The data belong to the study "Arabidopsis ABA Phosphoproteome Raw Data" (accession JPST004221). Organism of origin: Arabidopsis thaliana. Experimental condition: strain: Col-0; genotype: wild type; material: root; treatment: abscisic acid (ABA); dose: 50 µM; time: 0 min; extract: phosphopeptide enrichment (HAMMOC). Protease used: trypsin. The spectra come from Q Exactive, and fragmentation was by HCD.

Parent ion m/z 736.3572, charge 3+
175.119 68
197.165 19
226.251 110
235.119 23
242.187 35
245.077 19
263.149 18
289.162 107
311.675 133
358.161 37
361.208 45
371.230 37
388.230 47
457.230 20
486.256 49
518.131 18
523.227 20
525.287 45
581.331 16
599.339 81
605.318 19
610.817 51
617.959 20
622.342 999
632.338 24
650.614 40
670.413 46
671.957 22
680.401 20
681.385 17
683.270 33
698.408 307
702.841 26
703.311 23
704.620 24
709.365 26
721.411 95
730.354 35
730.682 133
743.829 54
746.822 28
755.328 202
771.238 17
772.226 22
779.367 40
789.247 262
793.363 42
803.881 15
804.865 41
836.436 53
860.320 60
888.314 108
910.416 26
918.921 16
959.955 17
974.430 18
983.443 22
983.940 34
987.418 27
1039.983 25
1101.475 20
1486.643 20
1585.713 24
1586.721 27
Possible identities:
1. KLEDIVPSSHNC[+47.9847]DVPHVNR (prob. 90%)
Calculated monoisotopic mass: 2206.0437 Da; Backbone bonds with an ion: 15 of 18; Precursor neutral mass: 2206.050 Da; Order not fixed by the main ion series: P7-H10
Annotated peaks: y1 at 175.119 | b4-NH3^2 at 235.119 | b2 at 242.187 | ED internal at 245.077 | y4^2 at 263.149 | y2 at 289.162 | y5^2 at 311.675 | LED internal at 358.161 | y6^2 at 361.208 | b3 at 371.230 | y3 at 388.230 | EDIV internal at 457.230 | b4 at 486.256 | HNC[+47.9847]D internal at 518.131 | PSSHN internal at 523.227 | y4 at 525.287 | b5-H2O at 581.331 | b5 at 599.339 | y5-NH3 at 605.318 | b11^2 at 610.817 | y5 at 622.342 | a6 at 670.413 | b6-H2O at 680.401 | b6-NH3 at 681.385 | b6 at 698.408 | y6 at 721.411 | prec-H2O^3 at 730.354 | prec-NH3^3 at 730.682 | b13^2 at 743.829 | y13-NH3^2 at 746.822 | y13^2 at 755.328 | b14^2 at 793.363 | y14^2 at 804.865 | y7 at 836.436 | b16^2 at 910.416 | y16^2 at 918.921 | b17^2 at 959.955 | y17-H2O^2 at 974.430 | y17^2 at 983.443 | y17^2 M+1 at 983.940 | y18^2 at 1039.983 | y9 at 1101.475 | b13 at 1486.643 | b14 at 1585.713 | b14 M+1 at 1586.721